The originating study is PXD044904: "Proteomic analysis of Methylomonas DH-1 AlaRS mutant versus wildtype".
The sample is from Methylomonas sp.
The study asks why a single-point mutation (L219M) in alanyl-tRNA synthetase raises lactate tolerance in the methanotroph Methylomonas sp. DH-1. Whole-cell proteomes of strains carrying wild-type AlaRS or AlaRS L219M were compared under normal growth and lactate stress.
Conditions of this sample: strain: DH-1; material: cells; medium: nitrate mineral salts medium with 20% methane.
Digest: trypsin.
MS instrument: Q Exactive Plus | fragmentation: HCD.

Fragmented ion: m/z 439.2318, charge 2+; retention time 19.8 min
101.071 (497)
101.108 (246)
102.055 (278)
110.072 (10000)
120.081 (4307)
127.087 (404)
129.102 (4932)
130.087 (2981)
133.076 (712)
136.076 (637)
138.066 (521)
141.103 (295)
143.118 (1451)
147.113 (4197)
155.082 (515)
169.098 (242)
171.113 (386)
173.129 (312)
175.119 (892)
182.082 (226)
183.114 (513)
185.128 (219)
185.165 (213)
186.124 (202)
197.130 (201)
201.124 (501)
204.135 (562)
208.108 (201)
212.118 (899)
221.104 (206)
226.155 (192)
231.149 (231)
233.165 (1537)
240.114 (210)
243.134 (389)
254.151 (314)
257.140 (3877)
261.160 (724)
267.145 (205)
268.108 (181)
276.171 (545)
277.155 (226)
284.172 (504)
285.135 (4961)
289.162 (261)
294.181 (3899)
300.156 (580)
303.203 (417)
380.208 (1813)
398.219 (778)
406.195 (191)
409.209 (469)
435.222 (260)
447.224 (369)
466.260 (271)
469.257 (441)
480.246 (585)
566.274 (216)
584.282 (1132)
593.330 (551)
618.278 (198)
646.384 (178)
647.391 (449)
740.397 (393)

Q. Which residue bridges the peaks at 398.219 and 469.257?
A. Gap: 71.038 | Match: alanine (A) | Residue mass: 71.037

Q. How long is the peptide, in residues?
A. A total of 7 residues.

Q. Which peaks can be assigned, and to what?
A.
y1+: 147.113
y2+: 294.181
y3+: 409.209
y4+: 480.246
y5+: 593.330
y6+: 740.397
b2+: 285.135
b3+: 398.219
b4+: 469.257
b5+: 584.282
y1-H2O+: 129.102
y1-NH3+: 130.087
y2-H2O+: 276.171
y2-NH3+: 277.155
b3-H2O+: 380.208
b5-H2O+: 566.274
a2+: 257.140
int(IA): 185.128
int(FI-CO): 233.165
int(FI): 261.160
int(IAD): 300.156
int(FIAD): 447.224
K immonium: 101.108
H immonium: 110.072
F immonium: 120.081

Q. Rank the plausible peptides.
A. HFIADFK
Estimated probability: 0.99
Could also be: none

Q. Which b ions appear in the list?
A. b2, b3, b4 and b5.

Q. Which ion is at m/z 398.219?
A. m/z 398.219 represents b3+, namely the first 3 residues (HFI), charge 1+.